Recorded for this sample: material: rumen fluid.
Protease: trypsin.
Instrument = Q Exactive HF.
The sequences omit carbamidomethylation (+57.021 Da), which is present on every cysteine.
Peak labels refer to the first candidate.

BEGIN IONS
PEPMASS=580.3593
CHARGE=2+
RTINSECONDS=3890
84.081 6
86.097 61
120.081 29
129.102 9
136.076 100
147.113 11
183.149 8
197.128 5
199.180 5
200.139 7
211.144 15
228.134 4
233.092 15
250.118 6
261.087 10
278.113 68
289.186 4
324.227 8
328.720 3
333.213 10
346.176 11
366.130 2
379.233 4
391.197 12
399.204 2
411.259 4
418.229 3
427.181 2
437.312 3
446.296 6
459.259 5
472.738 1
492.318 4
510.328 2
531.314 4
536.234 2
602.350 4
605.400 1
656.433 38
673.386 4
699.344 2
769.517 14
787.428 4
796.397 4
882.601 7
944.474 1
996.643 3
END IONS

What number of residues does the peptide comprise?
10 residues in total.

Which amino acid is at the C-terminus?
Lysine (K)

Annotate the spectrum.
y1 +K 147.113 | y3 +SV 333.213 | y4 +I 446.296 | y6 +PL 656.433 | y6^2 328.720 | y7 +L 769.517 | y8 +I 882.601 | y9 +N 996.643 | b2 +YN 278.113 | b3 +I 391.197 | y1-H2O 129.102 | b2-NH3 261.087 | a2 250.118 | int(LP-CO) 183.149 | int(NI-CO) 200.139 | int(LP) 211.144 | int(NI) 228.134 | int(ILP) 324.227 | int(PLIS) 411.259 | int(ILPL) 437.312 | int(PLISV) 510.328 | imm. K-NH3 84.081 | imm. L/I 86.097 | imm. Y 136.076

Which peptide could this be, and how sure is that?
YNILPLISVK (near certain)

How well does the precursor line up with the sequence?
Since the calculated m/z is 580.3579, the error works out to +2.4 ppm.

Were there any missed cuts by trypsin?
The peptide contains none.